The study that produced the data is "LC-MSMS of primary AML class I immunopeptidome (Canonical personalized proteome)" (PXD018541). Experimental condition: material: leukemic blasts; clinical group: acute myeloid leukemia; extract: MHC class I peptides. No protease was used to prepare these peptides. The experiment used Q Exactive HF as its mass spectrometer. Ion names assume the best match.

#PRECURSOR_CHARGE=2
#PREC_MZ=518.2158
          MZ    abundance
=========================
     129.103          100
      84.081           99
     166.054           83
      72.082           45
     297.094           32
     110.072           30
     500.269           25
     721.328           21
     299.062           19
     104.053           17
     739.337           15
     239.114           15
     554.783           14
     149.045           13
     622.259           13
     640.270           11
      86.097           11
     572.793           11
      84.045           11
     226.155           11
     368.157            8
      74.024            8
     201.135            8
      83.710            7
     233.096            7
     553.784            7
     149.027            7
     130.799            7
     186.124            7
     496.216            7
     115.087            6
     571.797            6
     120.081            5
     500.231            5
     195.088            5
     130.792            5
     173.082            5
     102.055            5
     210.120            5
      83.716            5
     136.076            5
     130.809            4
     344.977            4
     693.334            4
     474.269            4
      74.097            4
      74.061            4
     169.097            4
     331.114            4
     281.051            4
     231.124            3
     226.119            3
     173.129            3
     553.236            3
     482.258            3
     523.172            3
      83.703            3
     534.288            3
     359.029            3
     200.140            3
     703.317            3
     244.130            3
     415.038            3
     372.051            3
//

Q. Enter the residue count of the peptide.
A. 9 residues.

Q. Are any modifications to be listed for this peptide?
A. Yes. Present: oxidation on M9.

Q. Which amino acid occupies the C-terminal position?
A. Methionine, M.

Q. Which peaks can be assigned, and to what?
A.
72.082	immonium V
74.061	a1
84.045	immonium E-18
102.055	immonium E
104.053	immonium M
110.072	immonium H
166.054	y1
226.119	GSV-18 internal
233.096	y2-64
239.114	b2
244.130	GSV internal
297.094	y2
368.157	b3
496.216	b4
553.236	b5
622.259	b6-18
640.270	b6
721.328	b7-18
739.337	b7

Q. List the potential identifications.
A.
1. THEQGSVMM[Oxidation] (confidence 0.98)

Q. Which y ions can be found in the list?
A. y1 and y2.

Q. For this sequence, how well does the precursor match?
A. A theoretical m/z of 518.2153 puts the error at +0.9 ppm.

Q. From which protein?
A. Deoxynucleoside triphosphate triphosphohydrolase SAMHD1 (SAMHD1, Q9Y3Z3), residues 232 to 240.